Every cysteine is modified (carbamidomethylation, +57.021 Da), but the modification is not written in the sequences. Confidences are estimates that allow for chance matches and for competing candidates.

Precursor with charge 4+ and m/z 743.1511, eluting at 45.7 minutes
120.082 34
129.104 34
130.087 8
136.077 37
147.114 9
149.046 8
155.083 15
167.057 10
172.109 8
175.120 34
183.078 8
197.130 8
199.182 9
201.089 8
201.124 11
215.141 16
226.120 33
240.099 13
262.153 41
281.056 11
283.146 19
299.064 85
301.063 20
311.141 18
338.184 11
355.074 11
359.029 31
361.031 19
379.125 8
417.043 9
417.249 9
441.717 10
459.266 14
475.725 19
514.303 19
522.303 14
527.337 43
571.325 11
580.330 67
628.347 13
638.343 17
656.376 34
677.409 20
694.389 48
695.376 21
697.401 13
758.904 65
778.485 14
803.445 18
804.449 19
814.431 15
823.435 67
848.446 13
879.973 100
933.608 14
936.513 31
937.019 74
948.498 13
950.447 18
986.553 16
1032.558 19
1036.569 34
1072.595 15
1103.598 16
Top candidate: QAAEANKNASILLEELDLEKLREESR (0.90)
Formula: C125H213N37O46 | Error: +9.7 ppm | Share of listed intensity explained: 42% | Organism: Homo sapiens | Observed mass: 2968.575 Da
Fragment annotation:
120.082 34 n/a
129.104 34 n/a
130.087 8 n/a
136.077 37 n/a
147.114 9 n/a
149.046 8 n/a
155.083 15 n/a
167.057 10 n/a
172.109 8 a2
175.120 34 y1
183.078 8 b2-NH3
197.130 8 n/a
199.182 9 n/a
201.089 8 n/a
201.124 11 n/a
215.141 16 n/a
226.120 33 y5+++
240.099 13 n/a
262.153 41 y2
281.056 11 n/a
283.146 19 n/a
299.064 85 n/a
301.063 20 n/a
311.141 18 n/a
338.184 11 n/a
355.074 11 n/a
359.029 31 n/a
361.031 19 n/a
379.125 8 n/a
417.043 9 n/a
417.249 9 n/a
441.717 10 n/a
459.266 14 y7++
475.725 19 n/a
514.303 19 n/a
522.303 14 n/a
527.337 43 int(EKLR)
571.325 11 y9-H2O++
580.330 67 y9++
628.347 13 n/a
638.343 17 n/a
656.376 34 n/a
677.409 20 n/a
694.389 48 y11++
695.376 21 n/a
697.401 13 n/a
758.904 65 y12++
778.485 14 n/a
803.445 18 n/a
804.449 19 n/a
814.431 15 y13-H2O++
823.435 67 y13++
848.446 13 b16++
879.973 100 y14++
933.608 14 n/a
936.513 31 y15++
937.019 74 n/a
948.498 13 n/a
950.447 18 n/a
986.553 16 n/a
1032.558 19 n/a
1036.569 34 y17++
1072.595 15 n/a
1103.598 16 n/a

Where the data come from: Organism of origin: Homo sapiens. Cleavage enzyme: trypsin. Method used for fragmentation: HCD.